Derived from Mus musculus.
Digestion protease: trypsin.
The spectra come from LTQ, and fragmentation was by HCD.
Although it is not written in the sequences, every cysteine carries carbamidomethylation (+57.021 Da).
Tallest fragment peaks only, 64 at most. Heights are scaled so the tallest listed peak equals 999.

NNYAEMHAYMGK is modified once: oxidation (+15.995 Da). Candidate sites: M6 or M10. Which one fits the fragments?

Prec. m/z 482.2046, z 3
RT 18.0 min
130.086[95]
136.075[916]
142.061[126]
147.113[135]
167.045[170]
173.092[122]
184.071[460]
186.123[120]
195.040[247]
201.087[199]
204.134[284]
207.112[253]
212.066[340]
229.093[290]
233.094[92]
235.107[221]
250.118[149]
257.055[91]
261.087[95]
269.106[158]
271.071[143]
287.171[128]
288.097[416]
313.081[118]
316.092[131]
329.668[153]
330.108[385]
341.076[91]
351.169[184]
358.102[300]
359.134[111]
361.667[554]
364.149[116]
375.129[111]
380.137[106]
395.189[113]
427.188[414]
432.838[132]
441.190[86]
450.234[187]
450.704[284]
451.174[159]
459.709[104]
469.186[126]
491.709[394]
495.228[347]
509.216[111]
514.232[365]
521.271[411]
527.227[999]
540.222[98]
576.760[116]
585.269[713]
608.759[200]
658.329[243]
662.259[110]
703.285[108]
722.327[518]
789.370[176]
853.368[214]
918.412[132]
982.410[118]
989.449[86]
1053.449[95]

M10, not M6, is consistent with y6²⁺ at 361.667, y5 at 585.269 and y6 at 722.327. The location is M10: NNYAEMHAYM[+15.9949]GK.

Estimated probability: 0.99
Ion assignments: 527.227 y9²⁺, 136.075 Y immonium, 585.269 y5, 361.667 y6²⁺, 722.327 y6, 427.188 y7²⁺, 521.271 y5-CH4SO, 491.709 y8²⁺, 514.232 y4, 495.228 y9-CH4SO²⁺, 212.066 b2-NH3, 229.093 b2, 204.134 y2, 207.112 internal YA-CO, 658.329 y6-CH4SO, 235.107 internal YA, 853.368 y7, 608.759 y10²⁺, 201.087 internal AE, 450.234 y4-CH4SO, 351.169 y3, 789.370 y7-CH4SO, 269.106 internal MH, 329.668 y6-CH4SO²⁺, 147.113 y1, 918.412 y8-CH4SO, 287.171 y3-CH4SO, 469.186 internal AEMH, 173.092 internal AE-CO, 186.123 y2-H2O, 982.410 y8, 364.149 internal YAE, 576.760 y10-CH4SO²⁺, 395.189 y7-CH4SO²⁺, 375.129 b3-NH3, 459.709 y8-CH4SO²⁺, 130.086 y1-NH3, 1053.449 y9, 989.449 y9-CH4SO